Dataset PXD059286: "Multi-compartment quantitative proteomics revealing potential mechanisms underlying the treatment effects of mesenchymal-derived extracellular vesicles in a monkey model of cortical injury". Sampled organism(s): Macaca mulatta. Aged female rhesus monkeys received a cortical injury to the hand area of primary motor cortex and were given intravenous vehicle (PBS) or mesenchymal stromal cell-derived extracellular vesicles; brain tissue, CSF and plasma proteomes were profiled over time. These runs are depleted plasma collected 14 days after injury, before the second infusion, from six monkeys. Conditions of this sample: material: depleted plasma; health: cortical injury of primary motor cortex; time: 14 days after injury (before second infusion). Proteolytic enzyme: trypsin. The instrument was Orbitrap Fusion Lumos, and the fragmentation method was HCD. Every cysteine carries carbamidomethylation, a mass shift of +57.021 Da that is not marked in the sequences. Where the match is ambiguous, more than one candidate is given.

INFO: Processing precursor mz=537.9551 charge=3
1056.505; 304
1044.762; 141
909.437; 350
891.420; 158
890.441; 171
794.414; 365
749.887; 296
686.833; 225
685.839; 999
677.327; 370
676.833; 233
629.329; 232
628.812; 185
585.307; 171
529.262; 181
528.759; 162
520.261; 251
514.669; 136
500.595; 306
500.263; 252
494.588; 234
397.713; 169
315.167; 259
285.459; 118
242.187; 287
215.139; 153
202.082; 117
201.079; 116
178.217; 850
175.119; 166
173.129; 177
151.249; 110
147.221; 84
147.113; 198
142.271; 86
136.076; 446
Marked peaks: y1 +K (147.113) | y6 (794.414) | y6++ (397.713) | y7 +D (909.437) | y8 +F (1056.505) | y8++ (528.759) | y9++ +L (585.307) | y10++ +S (628.812) | y11++ +N (685.839) | y12++ +K (749.887) | y12+++ (500.263) | b2 +LK (242.187) | y7-H2O (891.420) | y11-H2O++ (676.833) | y11-NH3++ (677.327) | int(NS) (202.082) | int(NSL) (315.167) | immonium Y (136.076) | y12+++ M+1 (500.595) | y8++ M+1 (529.262)
Match: LKNSLFDYQKNNK (prob. 99%)
Modifications: none
Elemental formula: C72H114N20O22
Calculated mass: 1610.8417 Da
Backbone bonds with an ion: 8 of 12
Neutral mass: 1610.843 Da
Residues whose order the peaks leave open: Y8-N12